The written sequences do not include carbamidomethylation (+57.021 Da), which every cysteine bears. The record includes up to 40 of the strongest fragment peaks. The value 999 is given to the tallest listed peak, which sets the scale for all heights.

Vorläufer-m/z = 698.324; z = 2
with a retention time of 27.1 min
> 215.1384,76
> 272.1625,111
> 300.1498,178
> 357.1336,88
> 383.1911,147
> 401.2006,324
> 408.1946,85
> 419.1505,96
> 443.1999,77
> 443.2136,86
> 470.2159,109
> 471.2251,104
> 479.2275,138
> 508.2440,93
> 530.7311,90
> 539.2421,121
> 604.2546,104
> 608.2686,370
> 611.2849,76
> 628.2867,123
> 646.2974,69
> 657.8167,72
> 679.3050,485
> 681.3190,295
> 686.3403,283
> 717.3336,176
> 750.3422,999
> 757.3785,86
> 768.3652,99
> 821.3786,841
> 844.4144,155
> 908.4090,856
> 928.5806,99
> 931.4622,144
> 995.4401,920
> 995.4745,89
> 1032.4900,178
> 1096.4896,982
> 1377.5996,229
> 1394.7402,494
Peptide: DAITSSAAAEAM(ox)NK
Confidence: 0.99
Other contenders: none close
Modified residues: oxidation on M12 | Backbone bonds with an ion: 9 of 13 | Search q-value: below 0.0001 | Stretches of unproven order: D1-I3, M12-K14
Peak annotations:
m/z 750.34: y7
m/z 1096.49: y11
m/z 995.44: y10
m/z 908.41: y9
m/z 821.38: y8
m/z 679.31: y6
m/z 608.27: y5
m/z 401.20: b4
m/z 686.34: y7-CH4SO
m/z 300.15: b3
m/z 1032.49: y11-CH4SO
m/z 717.33: b8
m/z 844.41: y9-CH4SO
m/z 383.19: b4-H2O
m/z 479.23: y4
m/z 628.29: b7-H2O
m/z 272.16: a3
m/z 757.38: y8-CH4SO
m/z 408.19: y3
m/z 215.14: int(IT)
m/z 646.30: b7

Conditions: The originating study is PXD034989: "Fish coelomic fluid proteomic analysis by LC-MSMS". Digest: trypsin. Measurements were performed with timsTOF Pro as the instrument.